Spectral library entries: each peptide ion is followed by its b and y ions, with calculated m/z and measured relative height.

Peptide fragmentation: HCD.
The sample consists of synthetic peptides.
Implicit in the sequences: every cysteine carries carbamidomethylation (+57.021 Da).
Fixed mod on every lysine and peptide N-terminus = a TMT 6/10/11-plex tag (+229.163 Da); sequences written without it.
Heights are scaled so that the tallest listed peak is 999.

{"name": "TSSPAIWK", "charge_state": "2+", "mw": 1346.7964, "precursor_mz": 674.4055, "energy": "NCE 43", "peak_list": {"331.22": [619, "b1"],"376.28": [879, "y1"],"418.25": [629, "b2"],"505.28": [749, "b3"],"562.36": [999, "y2"],"602.33": [60, "b4"],"673.37": [939, "b5"],"675.44": [260, "y3"],"746.48": [80, "y4"],"786.46": [300, "b6"],"843.53": [240, "y5"],"930.56": [70, "y6"],"972.54": [40, "b7"],"1017.59": [60, "y7"]}}

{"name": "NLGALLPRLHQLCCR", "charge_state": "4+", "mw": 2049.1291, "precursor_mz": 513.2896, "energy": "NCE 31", "peak_list": {"175.12": [70, "y1"],"248.09": [20, "y3 2+"],"304.64": [10, "y4 2+"],"335.15": [30, "y2"],"344.21": [80, "b1"],"368.67": [10, "y5 2+"],"413.88": [60, "y9 3+"],"437.19": [20, "y6 2+"],"451.57": [40, "y10 3+"],"457.30": [140, "b2"],"481.63": [80, "b11 3+"],"489.27": [20, "y11 3+"],"495.18": [110, "y3"],"514.32": [160, "b3"],"519.33": [10, "b12 3+"],"532.84": [20, "b8 2+"],"571.79": [20, "y8 2+"],"585.36": [450, "b4"],"589.38": [40, "b9 2+"],"608.26": [110, "y4"],"620.31": [999, "y9 2+"],"657.91": [270, "b10 2+"],"676.86": [230, "y10 2+"],"698.44": [350, "b5"],"721.94": [40, "b11 2+"],"733.40": [180, "y11 2+"],"736.32": [50, "y5"],"768.92": [60, "y12 2+"],"778.49": [10, "b12 2+"],"797.43": [40, "y13 2+"],"811.52": [30, "b6"],"986.47": [10, "y7"]}}

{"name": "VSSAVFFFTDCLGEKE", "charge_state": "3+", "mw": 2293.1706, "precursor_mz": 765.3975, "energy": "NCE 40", "peak_list": {"148.06": [20, "y1"],"329.24": [110, "b1"],"416.27": [60, "b2"],"503.30": [120, "b3"],"505.32": [240, "y2"],"574.34": [539, "b4"],"634.36": [110, "y3"],"673.41": [999, "b5"],"691.38": [599, "y4"],"804.47": [140, "y5"],"820.48": [779, "b6"],"964.50": [90, "y6"],"967.55": [270, "b7"],"1079.52": [60, "y7"],"1114.61": [50, "b8"],"1180.57": [50, "y8"],"1327.64": [20, "y9"],"1330.69": [20, "b10"]}}

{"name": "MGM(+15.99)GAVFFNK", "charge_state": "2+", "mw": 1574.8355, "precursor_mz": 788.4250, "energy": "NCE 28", "peak_list": {"361.21": [729, "b1"],"376.28": [999, "y1"],"418.23": [230, "b2"],"490.32": [400, "y2"],"565.27": [180, "b3"],"637.39": [490, "y3"],"693.33": [210, "b5"],"784.46": [929, "y4"],"792.39": [280, "b6"],"883.52": [290, "y5"],"939.46": [190, "b7"],"954.56": [170, "y6"],"1011.58": [260, "y7"],"1086.53": [90, "b8"],"1200.57": [110, "b9"],"1215.64": [180, "y9"]}}

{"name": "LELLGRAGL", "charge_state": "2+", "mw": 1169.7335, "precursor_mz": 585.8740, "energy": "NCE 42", "peak_list": {"132.10": [210, "y1"],"189.12": [290, "y2"],"260.16": [80, "y3"],"343.25": [310, "b1"],"416.26": [40, "y4"],"456.30": [270, "b6 2+"],"472.30": [619, "b2"],"473.28": [190, "y5"],"491.82": [20, "b7 2+"],"520.33": [40, "b8 2+"],"585.38": [639, "b3"],"586.37": [999, "y6"],"698.46": [250, "b4"],"699.45": [250, "y7"],"755.49": [120, "b5"],"828.49": [210, "y8"]}}

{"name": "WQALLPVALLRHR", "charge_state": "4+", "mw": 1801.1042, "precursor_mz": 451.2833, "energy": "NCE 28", "peak_list": {"175.12": [40, "y1"],"321.21": [120, "y8 3+"],"383.25": [30, "y6 2+"],"432.78": [40, "y7 2+"],"481.31": [999, "y8 2+"],"537.85": [230, "y9 2+"],"544.31": [90, "b2"],"594.39": [80, "y10 2+"],"615.35": [240, "b3"],"629.91": [30, "y11 2+"],"728.43": [190, "b4"],"841.51": [20, "b5"]}}